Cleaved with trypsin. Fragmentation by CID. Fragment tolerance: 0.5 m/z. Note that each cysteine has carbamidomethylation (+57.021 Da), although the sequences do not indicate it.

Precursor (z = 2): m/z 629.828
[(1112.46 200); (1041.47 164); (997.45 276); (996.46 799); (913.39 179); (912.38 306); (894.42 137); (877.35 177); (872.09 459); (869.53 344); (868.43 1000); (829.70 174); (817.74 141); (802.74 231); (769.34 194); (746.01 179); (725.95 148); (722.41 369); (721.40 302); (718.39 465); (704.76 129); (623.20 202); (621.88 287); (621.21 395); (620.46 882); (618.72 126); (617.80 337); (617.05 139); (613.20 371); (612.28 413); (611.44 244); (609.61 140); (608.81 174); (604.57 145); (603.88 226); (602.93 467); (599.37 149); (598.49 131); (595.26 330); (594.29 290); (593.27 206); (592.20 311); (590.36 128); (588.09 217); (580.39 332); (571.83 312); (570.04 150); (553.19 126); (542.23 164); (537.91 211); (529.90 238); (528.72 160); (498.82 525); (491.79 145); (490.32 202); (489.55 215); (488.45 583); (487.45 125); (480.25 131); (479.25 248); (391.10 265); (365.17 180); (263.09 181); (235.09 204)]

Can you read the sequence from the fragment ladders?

From precursor m/z 629.828 and charge 2+, the neutral mass comes to 1257.641 Da.

Series: y; read from: C-terminus; start: water plus a proton (19.018):
y? 365.17: +346.15 = tentatively C(+57.02) + W, order unknown
y? 592.20: +227.03 = tentatively A + R, or K/Q + V, or L/I + N, order unknown
y? 721.40: +129.20 = E
y? 868.43: +147.03 = F
y? 996.46: +128.03 = K/Q
MH+ minus the last y ion: 262.19 = tentatively D + F, or D + M(+15.99), or M + M, or V + Y, order unknown

Here is the b series, read from the N-terminus and starting from a proton (1.007):
b2 263.09: +262.08 = tentatively D + F, or D + M(+15.99), or M + M, or V + Y, order unknown
b3 391.10: +128.01 = K/Q
b? 894.42: +503.32 = a gap, not read here
b? 1041.47: +147.05 = F
b? 1112.46: +70.99 = A
What is left from the last b ion to MH+ less water: 128.18 = K/Q

These steps get as far as <262.08>(K/Q)FE<227.03>FA(K/Q), leaving the gaps open.

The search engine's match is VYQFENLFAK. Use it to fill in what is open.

262.08: VY, 262.132 by calculation
227.03: NL, 227.127 by calculation
The peptide's calculated mass is 1257.639 Da.

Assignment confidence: high
Explained peaks:
mz,ion
235.09,a2
263.09,b2
365.17,y3
391.10,b3
498.82,y8 2+
580.39,y9 2+
592.20,y5
620.46,precursor-H2O 2+
721.40,y6
868.43,y7
869.53,y7 iso1
877.35,b7-NH3
894.42,b7
996.46,y8
997.45,y8 iso1
1041.47,b8
1112.46,b9